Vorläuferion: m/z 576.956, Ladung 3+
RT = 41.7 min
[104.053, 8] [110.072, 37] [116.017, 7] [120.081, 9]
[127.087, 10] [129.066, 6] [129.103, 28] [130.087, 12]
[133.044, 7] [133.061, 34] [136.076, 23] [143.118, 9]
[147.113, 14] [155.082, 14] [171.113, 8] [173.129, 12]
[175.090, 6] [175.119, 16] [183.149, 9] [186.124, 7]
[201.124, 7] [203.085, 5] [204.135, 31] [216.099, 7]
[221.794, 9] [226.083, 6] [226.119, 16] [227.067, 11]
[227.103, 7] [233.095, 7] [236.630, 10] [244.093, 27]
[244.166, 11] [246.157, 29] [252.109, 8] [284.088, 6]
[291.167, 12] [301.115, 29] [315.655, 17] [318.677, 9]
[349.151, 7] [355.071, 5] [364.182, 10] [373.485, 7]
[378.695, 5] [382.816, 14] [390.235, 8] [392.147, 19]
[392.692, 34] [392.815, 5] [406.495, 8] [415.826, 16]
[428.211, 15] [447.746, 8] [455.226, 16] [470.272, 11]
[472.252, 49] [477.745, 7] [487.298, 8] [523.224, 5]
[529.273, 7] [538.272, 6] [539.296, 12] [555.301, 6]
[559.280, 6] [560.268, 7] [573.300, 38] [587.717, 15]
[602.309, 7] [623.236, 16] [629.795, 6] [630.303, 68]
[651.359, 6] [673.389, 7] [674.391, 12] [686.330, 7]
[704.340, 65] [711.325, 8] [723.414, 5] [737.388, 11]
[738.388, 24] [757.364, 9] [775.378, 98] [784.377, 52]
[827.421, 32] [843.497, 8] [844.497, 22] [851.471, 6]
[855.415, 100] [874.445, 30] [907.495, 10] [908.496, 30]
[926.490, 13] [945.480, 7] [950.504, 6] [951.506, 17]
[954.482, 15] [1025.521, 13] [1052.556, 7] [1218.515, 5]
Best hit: RLEAC[Carbamidomethyl]PGAVAMTPEAR (0.99)
Theoretical neutral mass: 1727.8447 Da
Explained intensity: 54%
Protein's organism: Homo sapiens
Neutral mass: 1727.846 Da
Residues the ladder does not order: R1-A4, P13-E14
Assignments: 175.119 is y1 +R | 246.157 is y2 +A | 472.252 is y4 +PE | 236.630 is y4 2+ | 573.300 is y5 +T | 704.340 is y6 +M | 775.378 is y7 +A | 874.445 is y8 +V | 945.480 is y9 +A | 470.272 is b4 | 630.303 is b5 +C[Carbamidomethyl] | 315.655 is b5 2+ | 364.182 is b6 2+ +P | 784.377 is b7 +G | 392.692 is b7 2+ | 855.415 is b8 +A | 428.211 is b8 2+ | 954.482 is b9 +V | 477.745 is b9 2+ | 1025.521 is b10 +A | 455.226 is y4-NH3 | 686.330 is y6-H2O | 757.364 is y7-H2O | 127.087 is b2-NH3 2+ | 602.309 is a5 | 827.421 is a8 | 926.490 is a9 | 129.066 is int(GA) | 143.118 is int(AV-CO) | 155.082 is int(PG) | 171.113 is int(AV) | 175.090 is int(AM-CO) | 203.085 is int(AM) | 226.119 is int(PGA) | 227.103 is int(PE) | 233.095 is int(MT) | 104.053 is imm M | 133.044 is imm C(cam)
Probably co-isolated: DQGLSIM[Oxidation]VSGK (2+, m/z 575.79): 147.113 is y1 | 204.135 is y2 | 244.093 is b2 | 291.167 is y3 | 301.115 is b3 | 390.235 is y4 | 737.388 is y7 | 907.495 is y9

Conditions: Species sampled: Homo sapiens. Recorded for this sample: material: bladder tissue; method: LC-MS/MS, Q Exactive HF. Enzyme: trypsin. The spectra were recorded with HCD fragmentation.